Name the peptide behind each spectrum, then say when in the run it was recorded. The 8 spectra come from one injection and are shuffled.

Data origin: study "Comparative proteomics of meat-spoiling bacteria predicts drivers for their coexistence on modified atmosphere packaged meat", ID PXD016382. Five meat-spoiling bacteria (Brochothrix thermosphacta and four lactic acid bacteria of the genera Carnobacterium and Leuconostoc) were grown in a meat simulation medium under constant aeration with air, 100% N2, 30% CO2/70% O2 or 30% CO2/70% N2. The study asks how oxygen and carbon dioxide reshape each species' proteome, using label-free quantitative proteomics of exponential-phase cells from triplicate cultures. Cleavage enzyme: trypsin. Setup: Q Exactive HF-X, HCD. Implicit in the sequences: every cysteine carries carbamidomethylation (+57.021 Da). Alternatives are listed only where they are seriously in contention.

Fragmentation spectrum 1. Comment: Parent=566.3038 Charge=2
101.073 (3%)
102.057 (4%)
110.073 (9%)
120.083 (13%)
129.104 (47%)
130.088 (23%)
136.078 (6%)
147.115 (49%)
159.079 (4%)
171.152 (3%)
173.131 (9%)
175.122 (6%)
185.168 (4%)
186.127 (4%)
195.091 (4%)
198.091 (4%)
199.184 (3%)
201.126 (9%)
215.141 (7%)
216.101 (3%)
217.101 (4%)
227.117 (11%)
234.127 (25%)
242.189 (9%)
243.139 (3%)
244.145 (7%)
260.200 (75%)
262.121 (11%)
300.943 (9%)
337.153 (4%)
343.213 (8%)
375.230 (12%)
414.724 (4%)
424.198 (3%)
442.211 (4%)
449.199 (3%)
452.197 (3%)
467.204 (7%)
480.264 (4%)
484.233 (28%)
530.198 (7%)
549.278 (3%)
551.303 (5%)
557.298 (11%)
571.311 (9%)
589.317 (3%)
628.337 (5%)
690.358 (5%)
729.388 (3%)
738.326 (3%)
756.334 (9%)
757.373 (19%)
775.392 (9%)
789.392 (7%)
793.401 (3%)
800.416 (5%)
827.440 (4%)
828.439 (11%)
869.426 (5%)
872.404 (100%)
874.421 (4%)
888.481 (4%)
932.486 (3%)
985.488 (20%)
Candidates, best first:
1) SRVPMGEN[Deamidated]LK | 0.99
Fragment assignments:
* 872.404 = b8
* 260.200 = y2
* 147.115 = y1
* 129.104 = y1-H2O
* 130.088 = y1-NH3
* 985.488 = b9
* 757.373 = b7
* 375.230 = y3
* 557.298 = parent-H2O^2
* 227.117 = b2-NH3
* 242.189 = y2-H2O
* 571.311 = b5
* 343.213 = b3
* 244.145 = b2
* 789.392 = y7
* 530.198 = internal PMGEN[Deamidated]
* 628.337 = b6
* 102.057 = E immonium
Eluted at 32.0 min

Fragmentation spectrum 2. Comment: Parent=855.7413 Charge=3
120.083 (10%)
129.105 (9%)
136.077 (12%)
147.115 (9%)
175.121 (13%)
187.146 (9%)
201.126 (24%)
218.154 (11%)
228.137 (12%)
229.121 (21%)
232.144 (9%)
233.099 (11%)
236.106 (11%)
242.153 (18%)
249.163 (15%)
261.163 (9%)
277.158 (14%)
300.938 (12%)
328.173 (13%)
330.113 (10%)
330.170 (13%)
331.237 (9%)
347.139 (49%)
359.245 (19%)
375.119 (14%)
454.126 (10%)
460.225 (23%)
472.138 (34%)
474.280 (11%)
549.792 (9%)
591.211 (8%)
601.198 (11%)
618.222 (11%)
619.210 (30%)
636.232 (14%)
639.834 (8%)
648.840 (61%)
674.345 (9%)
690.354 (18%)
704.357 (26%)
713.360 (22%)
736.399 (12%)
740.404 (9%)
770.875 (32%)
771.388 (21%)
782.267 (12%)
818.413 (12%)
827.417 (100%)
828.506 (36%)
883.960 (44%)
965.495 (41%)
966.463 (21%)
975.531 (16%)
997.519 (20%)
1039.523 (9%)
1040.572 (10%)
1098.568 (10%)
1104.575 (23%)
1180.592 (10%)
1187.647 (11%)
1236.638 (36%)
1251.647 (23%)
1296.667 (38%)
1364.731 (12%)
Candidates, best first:
1) SN[Deamidated]GDNFYILDEPTTGLHTDDIAR | 0.95
Fragment assignments:
* 827.417 = y7
* 648.840 = y12^2
* 883.960 = y16^2
* 965.495 = y17^2
* 1296.667 = y12
* 472.138 = b5-NH3
* 770.875 = y14^2
* 619.210 = b6-NH3
* 704.357 = y13-H2O^2
* 201.126 = internal LD-CO
* 713.360 = y13^2
* 229.121 = internal LD
* 997.519 = y9
* 359.245 = y3
* 690.354 = y6
* 249.163 = internal YI-CO
* 375.119 = b4
* 277.158 = internal YI
* 636.232 = b6
* 175.121 = y1
* 818.413 = y15-H2O^2
* 136.077 = Y immonium
* 782.267 = b7-NH3
* 618.222 = b6-H2O
* 120.083 = F immonium
* 1098.568 = y10
* 549.792 = y10^2
* 639.834 = y12-H2O^2
Eluted at 53.9 min

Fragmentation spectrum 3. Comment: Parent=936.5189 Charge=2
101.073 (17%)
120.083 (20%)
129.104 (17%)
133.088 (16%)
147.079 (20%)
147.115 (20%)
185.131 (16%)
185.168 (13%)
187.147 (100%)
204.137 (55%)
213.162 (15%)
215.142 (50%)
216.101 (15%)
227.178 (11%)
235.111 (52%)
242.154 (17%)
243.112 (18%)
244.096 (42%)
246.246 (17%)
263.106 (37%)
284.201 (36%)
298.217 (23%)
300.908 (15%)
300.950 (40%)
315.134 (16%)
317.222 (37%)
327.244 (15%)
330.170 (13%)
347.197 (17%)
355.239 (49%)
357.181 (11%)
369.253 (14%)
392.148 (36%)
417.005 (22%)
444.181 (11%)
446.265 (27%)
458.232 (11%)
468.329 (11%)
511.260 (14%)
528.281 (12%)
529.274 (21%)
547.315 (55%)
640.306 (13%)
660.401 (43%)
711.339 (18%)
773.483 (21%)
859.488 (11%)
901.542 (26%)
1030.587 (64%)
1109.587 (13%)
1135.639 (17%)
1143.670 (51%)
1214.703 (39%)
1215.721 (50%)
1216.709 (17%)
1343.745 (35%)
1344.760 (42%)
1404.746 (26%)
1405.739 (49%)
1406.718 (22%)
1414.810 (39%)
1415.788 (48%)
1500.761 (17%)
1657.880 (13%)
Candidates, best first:
1) TLN[Deamidated]QAEALEQILTELGK | 0.99
Fragment assignments:
* 187.147 = a2
* 1030.587 = y9
* 547.315 = y5
* 204.137 = y2
* 1143.670 = y10
* 215.142 = b2
* 355.239 = internal QIL
* 660.401 = y6
* 244.096 = internal N[Deamidated]Q
* 1414.810 = y13
* 1214.703 = y11
* 317.222 = y3
* 1343.745 = y12
* 446.265 = y4
* 901.542 = y8
* 529.274 = b5
* 773.483 = y7
* 147.115 = y1
* 711.339 = b7-H2O
* 242.154 = internal QI
* 129.104 = y1-H2O
* 101.073 = Q immonium
* 185.131 = internal AL
* 315.134 = internal N[Deamidated]QA
* 216.101 = internal N[Deamidated]Q-CO
* 511.260 = b5-H2O
* 1657.880 = y15
* 640.306 = b6-H2O
* 330.170 = b3
* 458.232 = b4
* 357.181 = internal LN[Deamidated]Q
* 227.178 = internal IL
Eluted at 67.9 min

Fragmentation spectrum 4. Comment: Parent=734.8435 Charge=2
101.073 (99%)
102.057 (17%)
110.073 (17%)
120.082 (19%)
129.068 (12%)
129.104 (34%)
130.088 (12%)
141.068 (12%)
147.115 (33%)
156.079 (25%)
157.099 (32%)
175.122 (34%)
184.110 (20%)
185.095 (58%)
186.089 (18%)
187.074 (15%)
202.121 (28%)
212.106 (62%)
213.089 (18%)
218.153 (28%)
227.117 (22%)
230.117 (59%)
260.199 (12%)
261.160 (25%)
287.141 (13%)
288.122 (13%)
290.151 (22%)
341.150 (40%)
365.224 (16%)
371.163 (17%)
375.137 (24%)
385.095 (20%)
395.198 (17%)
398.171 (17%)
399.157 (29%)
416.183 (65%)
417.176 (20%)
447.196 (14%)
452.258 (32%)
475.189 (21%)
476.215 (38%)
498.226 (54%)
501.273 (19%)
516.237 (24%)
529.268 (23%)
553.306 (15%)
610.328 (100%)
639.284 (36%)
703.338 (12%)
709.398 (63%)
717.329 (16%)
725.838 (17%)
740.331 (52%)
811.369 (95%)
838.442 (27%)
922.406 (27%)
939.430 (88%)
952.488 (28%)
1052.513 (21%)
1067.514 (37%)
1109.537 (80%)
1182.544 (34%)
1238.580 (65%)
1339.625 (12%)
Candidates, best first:
1) AGGTDDNEVGTSFAK | 0.99
Fragment assignments:
* 610.328 = y6
* 101.073 = a2
* 709.398 = y7
* 1067.514 = y10
* 1182.544 = y11
* 129.104 = y1-H2O
* 147.115 = y1
* 452.258 = y4
* 952.488 = y9
* 218.153 = y2
* 838.442 = y8
* 120.082 = F immonium
* 186.089 = b3
* 725.838 = parent-H2O^2
* 102.057 = E immonium
* 365.224 = y3
* 553.306 = y5
* 287.141 = b4
* 129.068 = b2
* 130.088 = y1-NH3
Eluted at 34.2 min

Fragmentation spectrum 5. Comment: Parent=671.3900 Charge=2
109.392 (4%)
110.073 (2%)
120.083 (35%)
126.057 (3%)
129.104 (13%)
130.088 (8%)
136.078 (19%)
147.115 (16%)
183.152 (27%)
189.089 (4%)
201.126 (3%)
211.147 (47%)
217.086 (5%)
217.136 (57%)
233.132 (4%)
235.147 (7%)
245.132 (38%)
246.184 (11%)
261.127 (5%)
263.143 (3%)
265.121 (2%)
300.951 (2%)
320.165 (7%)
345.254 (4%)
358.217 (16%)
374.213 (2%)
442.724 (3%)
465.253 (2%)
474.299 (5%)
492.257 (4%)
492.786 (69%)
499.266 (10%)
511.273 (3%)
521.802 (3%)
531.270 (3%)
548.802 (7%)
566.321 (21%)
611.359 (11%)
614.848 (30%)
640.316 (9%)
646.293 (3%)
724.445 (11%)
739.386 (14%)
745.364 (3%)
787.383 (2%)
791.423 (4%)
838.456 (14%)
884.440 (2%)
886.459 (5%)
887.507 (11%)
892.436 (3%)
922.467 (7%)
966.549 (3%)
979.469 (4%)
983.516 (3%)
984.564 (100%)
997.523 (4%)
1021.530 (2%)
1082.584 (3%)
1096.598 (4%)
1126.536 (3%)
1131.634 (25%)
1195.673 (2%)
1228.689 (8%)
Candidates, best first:
1) IPFPYLHEVVK | 0.99
Fragment assignments:
* 984.564 = y8
* 492.786 = y8^2
* 217.136 = internal PF-CO
* 211.147 = b2
* 245.132 = internal PF
* 120.083 = F immonium
* 614.848 = y10^2
* 183.152 = a2
* 1131.634 = y9
* 566.321 = y9^2
* 136.078 = Y immonium
* 358.217 = b3
* 147.115 = y1
* 739.386 = internal PYLHEV
* 129.104 = y1-H2O
* 611.359 = y5
* 246.184 = y2
* 887.507 = y7
* 724.445 = y6
* 499.266 = b8^2
* 640.316 = internal PYLHE
* 1228.689 = y10
* 130.088 = y1-NH3
* 548.802 = b9^2
* 474.299 = y4
* 261.127 = internal PY
* 345.254 = y3
* 997.523 = b8
* 233.132 = internal PY-CO
* 1096.598 = b9
* 511.273 = internal PYLH
* 966.549 = y8-H2O
* 374.213 = internal PYL
* 465.253 = internal HEVV
* 1195.673 = b10
* 110.073 = H immonium
Eluted at 55.1 min

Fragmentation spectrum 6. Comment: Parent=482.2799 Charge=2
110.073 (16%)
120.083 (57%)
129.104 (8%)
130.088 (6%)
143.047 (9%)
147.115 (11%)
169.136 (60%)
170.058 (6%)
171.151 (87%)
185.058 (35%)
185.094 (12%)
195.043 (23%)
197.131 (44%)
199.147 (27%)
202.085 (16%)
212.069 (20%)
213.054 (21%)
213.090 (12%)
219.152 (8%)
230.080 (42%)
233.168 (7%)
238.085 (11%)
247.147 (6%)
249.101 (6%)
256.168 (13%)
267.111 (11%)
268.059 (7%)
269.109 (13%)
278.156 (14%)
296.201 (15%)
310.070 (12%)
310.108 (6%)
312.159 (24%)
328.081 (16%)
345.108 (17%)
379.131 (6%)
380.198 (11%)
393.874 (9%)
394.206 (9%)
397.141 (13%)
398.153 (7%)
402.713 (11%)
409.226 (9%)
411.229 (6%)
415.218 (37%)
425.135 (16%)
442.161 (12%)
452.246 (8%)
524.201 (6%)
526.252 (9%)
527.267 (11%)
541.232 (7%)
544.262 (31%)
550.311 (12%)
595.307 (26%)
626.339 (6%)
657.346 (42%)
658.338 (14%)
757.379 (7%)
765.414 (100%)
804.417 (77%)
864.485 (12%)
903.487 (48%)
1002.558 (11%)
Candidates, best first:
1) VVGLWFSR | 0.98
Fragment assignments:
* 765.414 = y6
* 171.151 = a2
* 120.083 = F immonium
* 199.147 = b2
* 595.307 = y4
* 256.168 = b3
* 864.485 = y7
* 409.226 = y3
Eluted at 54.2 min

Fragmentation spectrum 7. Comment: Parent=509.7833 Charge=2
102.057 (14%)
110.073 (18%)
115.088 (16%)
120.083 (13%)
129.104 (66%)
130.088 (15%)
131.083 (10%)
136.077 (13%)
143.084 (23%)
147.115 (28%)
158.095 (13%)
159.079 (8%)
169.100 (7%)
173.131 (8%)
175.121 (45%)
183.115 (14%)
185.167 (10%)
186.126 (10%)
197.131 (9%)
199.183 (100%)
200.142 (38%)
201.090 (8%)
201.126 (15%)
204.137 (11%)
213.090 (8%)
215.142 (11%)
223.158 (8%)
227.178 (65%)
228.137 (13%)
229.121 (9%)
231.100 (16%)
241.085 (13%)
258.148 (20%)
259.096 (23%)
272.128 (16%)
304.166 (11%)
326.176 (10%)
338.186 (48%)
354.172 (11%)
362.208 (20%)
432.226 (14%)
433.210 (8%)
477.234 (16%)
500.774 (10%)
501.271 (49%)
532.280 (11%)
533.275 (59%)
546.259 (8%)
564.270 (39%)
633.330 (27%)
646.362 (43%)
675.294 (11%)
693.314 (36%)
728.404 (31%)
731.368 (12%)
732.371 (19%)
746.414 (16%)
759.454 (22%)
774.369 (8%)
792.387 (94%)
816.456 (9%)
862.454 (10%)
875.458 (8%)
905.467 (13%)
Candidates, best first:
1) LLVESN[Deamidated]GTGK | 0.99
Fragment assignments:
* 199.183 = a2
* 792.387 = y8
* 129.104 = y1-H2O
* 227.178 = b2
* 501.271 = parent-NH3^2
* 564.270 = y6
* 693.314 = y7
* 147.115 = y1
* 362.208 = y4
* 477.234 = y5
* 130.088 = y1-NH3
* 102.057 = E immonium
* 905.467 = y9
* 204.137 = y2
* 500.774 = parent-H2O^2
* 186.126 = y2-H2O
* 774.369 = y8-H2O
* 546.259 = y6-H2O
Eluted at 32.8 min

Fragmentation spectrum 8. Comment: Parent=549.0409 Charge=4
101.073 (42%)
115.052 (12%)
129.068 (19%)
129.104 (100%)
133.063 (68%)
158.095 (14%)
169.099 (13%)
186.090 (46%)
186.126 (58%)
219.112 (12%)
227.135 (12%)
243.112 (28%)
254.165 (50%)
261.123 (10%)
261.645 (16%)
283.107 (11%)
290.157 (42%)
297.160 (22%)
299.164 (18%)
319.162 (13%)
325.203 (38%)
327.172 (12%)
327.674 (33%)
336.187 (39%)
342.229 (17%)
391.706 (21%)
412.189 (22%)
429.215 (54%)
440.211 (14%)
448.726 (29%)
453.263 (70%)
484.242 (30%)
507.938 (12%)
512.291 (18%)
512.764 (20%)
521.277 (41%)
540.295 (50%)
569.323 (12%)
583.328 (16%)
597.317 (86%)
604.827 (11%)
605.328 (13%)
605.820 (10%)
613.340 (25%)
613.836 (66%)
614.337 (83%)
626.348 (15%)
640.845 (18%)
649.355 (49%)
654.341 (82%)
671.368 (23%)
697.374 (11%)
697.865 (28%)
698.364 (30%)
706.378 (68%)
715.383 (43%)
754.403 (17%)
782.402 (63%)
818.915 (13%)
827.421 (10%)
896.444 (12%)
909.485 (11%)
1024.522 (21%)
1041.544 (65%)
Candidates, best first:
1) RPAQSGGQNAGKPTQTGKPAQN | 0.99
Fragment assignments:
* 597.317 = b6
* 614.337 = y6
* 654.341 = b7
* 453.263 = b4
* 133.063 = y1
* 706.378 = y14^2
* 613.836 = y12^2
* 1041.544 = y10
* 782.402 = b8
* 186.126 = internal GK
* 429.215 = y4
* 254.165 = b2
* 540.295 = b5
* 649.355 = y13^2
* 186.090 = internal GQ
* 715.383 = y7
* 290.157 = b6-H2O^2
* 101.073 = Q immonium
* 521.277 = y10^2
* 325.203 = b3
* 327.674 = b7^2
* 484.242 = b10^2
* 698.364 = y14-NH3^2 13C
* 448.726 = b9^2
* 243.112 = y2-H2O
* 697.865 = y14-NH3^2
* 613.340 = internal PTQTGK
* 412.189 = y4-NH3
* 297.160 = internal PAQ
* 391.706 = b8^2
* 1024.522 = y10-NH3
* 512.764 = y10-NH3^2
* 129.068 = internal AG
* 640.845 = y13-NH3^2
* 299.164 = b6^2
* 754.403 = a8
* 261.645 = b5-H2O^2
* 626.348 = a7
* 440.211 = b9-NH3^2
* 158.095 = internal GQ-CO
* 169.099 = internal PA
* 319.162 = b7-NH3^2
* 605.328 = y12-NH3^2
* 818.915 = b17^2
* 227.135 = b4^2
* 569.323 = a6
* 115.052 = y1-H2O
* 896.444 = b9
* 327.172 = internal PTQ
* 604.827 = y12-H2O^2
* 697.374 = y7-H2O
* 261.123 = y2
Eluted at 19.8 min